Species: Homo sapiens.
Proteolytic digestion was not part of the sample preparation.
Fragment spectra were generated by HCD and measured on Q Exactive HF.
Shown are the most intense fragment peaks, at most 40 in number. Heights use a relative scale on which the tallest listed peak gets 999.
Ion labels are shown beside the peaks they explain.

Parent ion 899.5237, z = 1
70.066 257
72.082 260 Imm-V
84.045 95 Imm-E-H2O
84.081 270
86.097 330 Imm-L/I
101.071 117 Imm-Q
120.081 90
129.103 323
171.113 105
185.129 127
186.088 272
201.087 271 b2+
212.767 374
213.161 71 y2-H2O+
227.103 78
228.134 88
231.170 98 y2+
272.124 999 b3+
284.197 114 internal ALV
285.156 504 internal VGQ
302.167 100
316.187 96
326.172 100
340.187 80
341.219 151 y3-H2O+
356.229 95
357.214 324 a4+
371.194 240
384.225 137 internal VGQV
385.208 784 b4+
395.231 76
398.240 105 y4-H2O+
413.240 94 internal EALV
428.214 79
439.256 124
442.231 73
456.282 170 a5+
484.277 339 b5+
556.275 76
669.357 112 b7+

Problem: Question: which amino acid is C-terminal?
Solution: It is leucine or isoleucine (L/I).

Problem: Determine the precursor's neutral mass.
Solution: 898.516 Da; that is (m/z − 1.00728) times 1.

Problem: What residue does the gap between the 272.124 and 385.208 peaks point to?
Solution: Measured gap 113.084 versus residue mass 113.084: a match to leucine or isoleucine (L/I).

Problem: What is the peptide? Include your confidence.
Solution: AEALVGQVL
Assignment confidence: 0.95

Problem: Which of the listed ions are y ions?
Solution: y2.

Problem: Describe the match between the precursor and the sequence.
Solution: The m/z should be 899.5197 in theory, so the error is +4.5 ppm.